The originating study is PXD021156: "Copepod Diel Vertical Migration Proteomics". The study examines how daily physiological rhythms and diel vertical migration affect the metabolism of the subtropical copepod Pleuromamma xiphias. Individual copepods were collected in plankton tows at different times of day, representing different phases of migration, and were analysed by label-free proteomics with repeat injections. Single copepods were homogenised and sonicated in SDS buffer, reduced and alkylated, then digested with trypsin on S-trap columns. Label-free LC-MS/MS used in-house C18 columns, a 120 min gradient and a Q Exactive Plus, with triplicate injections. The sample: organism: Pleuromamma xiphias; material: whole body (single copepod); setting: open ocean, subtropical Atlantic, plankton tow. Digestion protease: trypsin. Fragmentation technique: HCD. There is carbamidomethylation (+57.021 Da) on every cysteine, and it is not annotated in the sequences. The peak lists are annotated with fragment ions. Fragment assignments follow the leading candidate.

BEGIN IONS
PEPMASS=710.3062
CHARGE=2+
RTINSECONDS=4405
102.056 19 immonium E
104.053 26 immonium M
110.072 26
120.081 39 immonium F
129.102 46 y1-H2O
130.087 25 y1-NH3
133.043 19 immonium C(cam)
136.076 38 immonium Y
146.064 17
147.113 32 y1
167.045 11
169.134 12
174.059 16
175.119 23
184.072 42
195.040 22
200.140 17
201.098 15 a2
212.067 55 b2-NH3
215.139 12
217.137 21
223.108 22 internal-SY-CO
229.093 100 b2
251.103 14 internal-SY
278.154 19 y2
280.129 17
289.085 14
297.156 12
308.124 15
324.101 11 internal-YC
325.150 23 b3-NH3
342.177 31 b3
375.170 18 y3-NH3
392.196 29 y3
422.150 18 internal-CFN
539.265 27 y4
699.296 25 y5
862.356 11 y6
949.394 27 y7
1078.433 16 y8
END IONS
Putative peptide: NNLESYCFNMK [99%]
Formula: C60H90N16O20S2
Monoisotopic mass: 1418.5959 Da
Intensity explained: 72%
Backbone bonds with an ion: 9 of 10
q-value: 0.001